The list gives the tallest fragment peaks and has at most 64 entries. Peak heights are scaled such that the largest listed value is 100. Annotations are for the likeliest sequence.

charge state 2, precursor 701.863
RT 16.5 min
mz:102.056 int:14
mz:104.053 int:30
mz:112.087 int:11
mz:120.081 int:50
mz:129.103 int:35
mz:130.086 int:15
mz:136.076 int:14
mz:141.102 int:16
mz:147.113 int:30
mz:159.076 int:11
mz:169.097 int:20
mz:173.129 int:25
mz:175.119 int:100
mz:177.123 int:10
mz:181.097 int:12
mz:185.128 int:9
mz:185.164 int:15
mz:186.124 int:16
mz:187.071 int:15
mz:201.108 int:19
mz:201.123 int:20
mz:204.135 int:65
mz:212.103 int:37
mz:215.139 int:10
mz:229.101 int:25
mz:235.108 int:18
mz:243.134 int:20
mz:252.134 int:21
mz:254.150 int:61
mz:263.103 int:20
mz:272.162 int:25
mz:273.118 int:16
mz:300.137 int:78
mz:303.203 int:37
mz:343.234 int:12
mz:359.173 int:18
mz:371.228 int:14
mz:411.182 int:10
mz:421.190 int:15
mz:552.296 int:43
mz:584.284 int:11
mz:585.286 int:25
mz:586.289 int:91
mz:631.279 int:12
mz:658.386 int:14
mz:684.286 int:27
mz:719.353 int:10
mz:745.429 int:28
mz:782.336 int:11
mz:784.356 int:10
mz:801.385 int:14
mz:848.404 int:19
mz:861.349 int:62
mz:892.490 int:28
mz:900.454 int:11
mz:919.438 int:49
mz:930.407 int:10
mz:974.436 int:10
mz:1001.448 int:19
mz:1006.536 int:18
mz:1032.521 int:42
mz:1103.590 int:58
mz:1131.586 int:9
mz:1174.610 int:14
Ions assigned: 147.113 y1 +K; 204.135 y2 +G; 303.203 y3 +V; 658.386 y7; 745.429 y8 +S; 892.490 y9 +F; 1006.536 y10 +N; 1103.590 y11 +P; 552.296 y11^2; 1174.610 y12 +A; 229.101 b2 +MP; 300.137 b3 +A; 930.407 b9; 1001.448 b10 +A; 129.103 y1-H2O; 130.086 y1-NH3; 186.124 y2-H2O; 784.356 b8-H2O; 201.108 a2; 273.118 internal-SGQ; 359.173 internal-PNF; 104.053 imm M; 120.081 imm F
Candidates, best first:
- MPAPNFSGQAVVGK 99%
Mods: none
Calculated monoisotopic mass: 1401.7075 Da
Cleavages seen: 11 of 13
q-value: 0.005

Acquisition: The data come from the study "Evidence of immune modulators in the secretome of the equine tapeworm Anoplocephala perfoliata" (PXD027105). Adult equine tapeworms were maintained in vitro and their secretome was fractionated by size exclusion chromatography into extracellular vesicles (EVs) and EV-depleted excretory-secretory products (ESP). Proteomics profiled whole EVs, trypsin-shaved EV surface proteins and EV-depleted ESP to identify putative immune modulators, searched against a new de novo transcriptome. Recorded for this sample: organism: Anoplocephala perfoliata; material: excretory-secretory products (culture supernatant of adult worms); medium: supplemented DMEM; time: 5 h in vitro maintenance. Protease used: trypsin. The spectra were recorded on Q Exactive HF.